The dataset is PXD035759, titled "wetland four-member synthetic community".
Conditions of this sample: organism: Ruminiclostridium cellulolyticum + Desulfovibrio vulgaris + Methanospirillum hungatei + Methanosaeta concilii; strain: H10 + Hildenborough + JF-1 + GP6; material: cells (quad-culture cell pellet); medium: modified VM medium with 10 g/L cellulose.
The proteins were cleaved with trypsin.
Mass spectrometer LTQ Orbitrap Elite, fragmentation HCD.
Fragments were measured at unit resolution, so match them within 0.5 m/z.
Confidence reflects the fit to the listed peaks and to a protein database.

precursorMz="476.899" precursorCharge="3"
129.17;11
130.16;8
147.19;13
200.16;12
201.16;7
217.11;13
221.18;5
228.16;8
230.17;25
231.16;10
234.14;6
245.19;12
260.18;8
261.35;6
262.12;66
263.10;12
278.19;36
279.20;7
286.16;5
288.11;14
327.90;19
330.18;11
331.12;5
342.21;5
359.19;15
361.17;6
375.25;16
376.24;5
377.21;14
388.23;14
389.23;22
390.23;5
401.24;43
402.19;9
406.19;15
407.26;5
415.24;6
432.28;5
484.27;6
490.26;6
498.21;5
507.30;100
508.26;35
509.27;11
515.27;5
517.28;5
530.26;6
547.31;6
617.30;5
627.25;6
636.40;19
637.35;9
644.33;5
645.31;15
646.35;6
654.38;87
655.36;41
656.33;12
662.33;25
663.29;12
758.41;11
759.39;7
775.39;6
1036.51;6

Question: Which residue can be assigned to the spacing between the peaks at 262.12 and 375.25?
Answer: Measured gap 113.13 versus residue mass 113.08: a match to leucine or isoleucine (L/I).

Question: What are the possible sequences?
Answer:
1) FNIGDDLFTQMK (near certain)

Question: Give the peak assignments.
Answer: 129.17 = y1-H2O | 147.19 = y1 | 234.14 = a2 | 245.19 = b2-NH3 or y4-H2O++ | 260.18 = y2-H2O | 262.12 = b2 | 278.19 = y2 | 327.90 = y5++ | 375.25 = b3 | 376.24 = b3 M+1 | 388.23 = b7++ or y3-H2O | 389.23 = y3-NH3 | 390.23 = y3-NH3 M+1 | 406.19 = y3 | 407.26 = y3 M+1 | 415.24 = b4-NH3 | 432.28 = b4 | 507.30 = y4 | 508.26 = y4 M+1 | 530.26 = b5-NH3 | 547.31 = b5 | 636.40 = y5-H2O | 644.33 = b6-H2O | 645.31 = b6-NH3 | 646.35 = b6-NH3 M+1 | 654.38 = y5 | 655.36 = y5 M+1 | 662.33 = b6 | 663.29 = b6 M+1 | 758.41 = b7-NH3 | 775.39 = b7 | 1036.51 = y9-H2O

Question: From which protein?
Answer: Glucanase (Ccel_0732, B8I7V4, Ruminiclostridium cellulolyticum), residues 305 to 316.

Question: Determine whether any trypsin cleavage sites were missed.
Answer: None were missed.